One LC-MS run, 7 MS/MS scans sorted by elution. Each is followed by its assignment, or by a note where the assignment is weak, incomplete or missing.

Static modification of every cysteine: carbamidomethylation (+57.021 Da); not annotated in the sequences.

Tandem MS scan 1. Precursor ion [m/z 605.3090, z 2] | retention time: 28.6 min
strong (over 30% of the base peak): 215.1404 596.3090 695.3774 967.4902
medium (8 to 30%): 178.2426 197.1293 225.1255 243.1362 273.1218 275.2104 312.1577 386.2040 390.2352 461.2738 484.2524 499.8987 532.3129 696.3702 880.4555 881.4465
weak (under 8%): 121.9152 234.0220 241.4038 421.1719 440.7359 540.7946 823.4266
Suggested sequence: EISGQYAADKK
Match probability: 0.99
Other contenders: none close
Modified residues: none | Precursor error: -0.2 ppm | Protein match: Translocon-associated protein subunit gamma (trap-3, Q95XS1) | Measured neutral mass: 1208.603 Da | Order taken from the database: none
Peak assignments: 967.4902 [y9], 215.1404 [a2], 596.3090 [prec-18^2+], 695.3774 [y6], 275.2104 [y2], 484.2524 [y9^2+], 532.3129 [y5], 880.4555 [y8], 273.1218 [SGQ internal], 243.1362 [b2], 312.1577 [b3-18], 225.1255 [b2-18], 461.2738 [y4], 386.2040 [ISGQ internal], 390.2352 [y3], 823.4266 [y7], 421.1719 [YAAD internal], 540.7946 [y10^2+], 440.7359 [y8^2+]

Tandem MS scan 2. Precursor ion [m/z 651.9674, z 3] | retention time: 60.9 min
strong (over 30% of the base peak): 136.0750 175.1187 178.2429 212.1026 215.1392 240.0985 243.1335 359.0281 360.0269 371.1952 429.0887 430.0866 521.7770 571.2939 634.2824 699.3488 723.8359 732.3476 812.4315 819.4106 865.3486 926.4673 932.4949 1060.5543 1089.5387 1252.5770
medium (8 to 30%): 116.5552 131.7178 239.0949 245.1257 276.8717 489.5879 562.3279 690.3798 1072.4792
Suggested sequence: M(ox)TQNPNYYNLQGTTHR
Match probability: 0.90
Other contenders: none close
Modified residues: oxidation on M1 | Precursor error: +0.2 ppm | Protein match: U5 small nuclear ribonucleoprotein 200 kDa helicase (snrp-200, Q9U2G0) | Measured neutral mass: 1952.880 Da | Order taken from the database: M1-N4, P5-N6, G12-H15
Peak assignments: 699.3488 [y6], 926.4673 [y8], 732.3476 [y12^2+], 571.2939 [y5], 136.0750 [immonium Y], 1089.5387 [y9], 1252.5770 [y10], 175.1187 [y1], 812.4315 [y7], 865.3486 [b7], 723.8359 [y12-17^2+]

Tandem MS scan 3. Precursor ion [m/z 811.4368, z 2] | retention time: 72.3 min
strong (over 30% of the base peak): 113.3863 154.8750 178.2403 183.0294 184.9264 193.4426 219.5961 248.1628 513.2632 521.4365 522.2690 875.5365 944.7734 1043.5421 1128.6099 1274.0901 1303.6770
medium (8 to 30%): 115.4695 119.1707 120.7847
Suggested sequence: RQAVTNSANTLFATK
Match probability: 0.60
Other contenders: none close
Measured neutral mass: 1620.859 Da
Peak assignments: 522.2690 [b10^2+], 1043.5421 [b10], 248.1628 [y2], 513.2632 [b10-18^2+], 1303.6770 [b12]

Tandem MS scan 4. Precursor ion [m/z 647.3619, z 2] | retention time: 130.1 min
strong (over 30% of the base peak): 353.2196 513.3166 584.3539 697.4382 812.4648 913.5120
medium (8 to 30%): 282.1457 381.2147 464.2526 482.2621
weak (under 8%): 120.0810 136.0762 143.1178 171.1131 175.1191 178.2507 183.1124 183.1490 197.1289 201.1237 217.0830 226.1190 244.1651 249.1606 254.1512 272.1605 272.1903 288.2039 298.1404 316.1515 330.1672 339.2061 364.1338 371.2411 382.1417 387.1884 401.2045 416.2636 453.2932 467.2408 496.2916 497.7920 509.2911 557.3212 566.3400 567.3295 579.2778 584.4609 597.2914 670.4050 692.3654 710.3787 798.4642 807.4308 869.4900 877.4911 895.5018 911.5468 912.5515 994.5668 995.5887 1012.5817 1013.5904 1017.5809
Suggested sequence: (pyro)-QVAVTDIAPGALR
Match probability: 0.99
Other contenders: none close
Modified residues: cyclisation to pyroglutamate on the N-terminus | Precursor error: +0.3 ppm | Protein match: Staphylococcal nuclease domain-containing protein 1 (tsn-1, Q19328) | Measured neutral mass: 1292.709 Da | Order taken from the database: Q1-A3, G10-A11
Peak assignments: 913.5120 [y9], 513.3166 [y5], 584.3539 [y6], 812.4648 [y8], 697.4382 [y7], 353.2196 [a4], 381.2147 [b4], 482.2621 [b5], 282.1457 [b3], 464.2526 [b5-18], 597.2914 [b6], 175.1191 [y1], 496.2916 [y5-17], 579.2778 [b6-18], 201.1237 [VT internal], 272.1605 [AVT internal], 143.1178 [VA-28 internal], 316.1515 [VTD internal], 288.2039 [y2], 895.5018 [y9-18], 254.1512 [a3], 387.1884 [AVTD internal], 298.1404 [VTD-18 internal], 330.1672 [TDI internal], 171.1131 [VA internal], 401.2045 [TDIA internal], 217.0830 [TD internal], 567.3295 [y6-17], 416.2636 [y4], 339.2061 [IAPG internal], 183.1124 [a2], 710.3787 [b7], 226.1190 [APG internal], 994.5668 [y10-18], 1013.5904 [y10 M+1], 1012.5817 [y10], 692.3654 [b7-18], 497.7920 [y10-18^2+]

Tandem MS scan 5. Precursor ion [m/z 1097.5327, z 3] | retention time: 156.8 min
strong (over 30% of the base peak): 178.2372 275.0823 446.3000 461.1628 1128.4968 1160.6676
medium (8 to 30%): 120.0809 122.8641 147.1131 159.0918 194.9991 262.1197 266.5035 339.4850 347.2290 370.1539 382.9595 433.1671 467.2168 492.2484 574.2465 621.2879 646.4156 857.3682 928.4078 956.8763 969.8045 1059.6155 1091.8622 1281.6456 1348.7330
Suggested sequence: NCWIPDPEDGFVAAEIQSTTGEQVTVVTVK
Match probability: 0.90
Other contenders: none close
Modified residues: only the fixed ones | Precursor error: -1.5 ppm | Protein match: Myosin-3 (myo-3, P12844) | Measured neutral mass: 3289.576 Da | Order taken from the database: N1-C2, P5-Q17, S18-T19, G21-V24, T25-V26, T28-V29
Peak assignments: 461.1628 [b3], 275.0823 [b2], 446.3000 [y4], 1160.6676 [y11], 1348.7330 [y13], 574.2465 [b4], 347.2290 [y3], 1059.6155 [y10], 159.0918 [immonium W], 646.4156 [y6], 433.1671 [a3], 1091.8622 [prec-17^3+], 147.1131 [y1], 120.0809 [immonium F]

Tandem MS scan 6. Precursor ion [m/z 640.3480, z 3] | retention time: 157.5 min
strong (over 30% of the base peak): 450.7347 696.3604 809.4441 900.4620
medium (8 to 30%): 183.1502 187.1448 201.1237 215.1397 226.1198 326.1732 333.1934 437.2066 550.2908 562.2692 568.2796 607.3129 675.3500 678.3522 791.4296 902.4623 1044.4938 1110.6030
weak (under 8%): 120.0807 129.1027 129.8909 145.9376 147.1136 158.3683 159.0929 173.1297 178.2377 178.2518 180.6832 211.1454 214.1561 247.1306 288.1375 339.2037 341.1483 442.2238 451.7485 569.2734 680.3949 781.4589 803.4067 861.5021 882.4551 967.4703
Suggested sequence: EPIDIGALPIPQLGGDWK
Match probability: 0.90
Other contenders: none close
Modified residues: none | Precursor error: +1.1 ppm | Protein match: DAF-16/FOXO Controlled, germline Tumor affecting (dct-18, O62277) | Measured neutral mass: 1918.022 Da | Order taken from the database: E1-A7, P9-I10, G14-D16
Peak assignments: 900.4620 [y8], 809.4441 [b8], 696.3604 [b7], 450.7347 [y8^2+], 675.3500 [y6], 568.2796 [PQLGGD internal], 226.1198 [PQ internal], 562.2692 [y5], 333.1934 [y2], 607.3129 [b6-18], 678.3522 [b7-18], 437.2066 [b4-18], 183.1502 [PI-28 internal], 326.1732 [PID internal], 791.4296 [b8-18], 550.2908 [b5-18], 1110.6030 [y10], 803.4067 [y7], 147.1136 [y1], 442.2238 [y8-17^2+], 129.1027 [y1-18], 339.2037 [IPQ internal], 882.4551 [y8-18], 211.1454 [PI internal], 159.0929 [immonium W]

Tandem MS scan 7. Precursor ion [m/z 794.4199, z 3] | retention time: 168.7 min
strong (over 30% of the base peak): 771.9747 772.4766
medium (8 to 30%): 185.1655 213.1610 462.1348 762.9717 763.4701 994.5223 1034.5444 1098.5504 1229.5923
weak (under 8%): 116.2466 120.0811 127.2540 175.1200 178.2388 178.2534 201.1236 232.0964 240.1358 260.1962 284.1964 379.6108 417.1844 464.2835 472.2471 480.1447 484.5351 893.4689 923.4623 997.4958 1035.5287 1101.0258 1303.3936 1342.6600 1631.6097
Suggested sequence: IVASVVDVQQLMTM(ox)QFDSLIK
Match probability: 0.90
Other contenders: none close
Modified residues: oxidation on M14 | Precursor error: -0.1 ppm | Protein match: Nuclear Pore complex Protein (npp-9, Q86G90) | Measured neutral mass: 2380.238 Da | Order taken from the database: I1-V2, S4-Q10, M14-L19, I20-K21
Peak assignments: 185.1655 [a2], 1229.5923 [y10], 213.1610 [b2], 1098.5504 [y9], 1034.5444 [y9-64], 1342.6600 [y11], 260.1962 [y2], 997.4958 [y8], 120.0811 [immonium F], 284.1964 [b3]

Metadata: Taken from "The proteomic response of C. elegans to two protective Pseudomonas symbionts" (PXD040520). Organism(s): Caenorhabditis elegans. The sample: material: whole body; genotype: wild type; treatment: Pseudomonas lurida MYb11; time: 12 h post L4 (young adult); medium: peptone-free medium plates. Proteins were cut into peptides with trypsin. MS2 spectra: HCD, acquired on Orbitrap Fusion Lumos.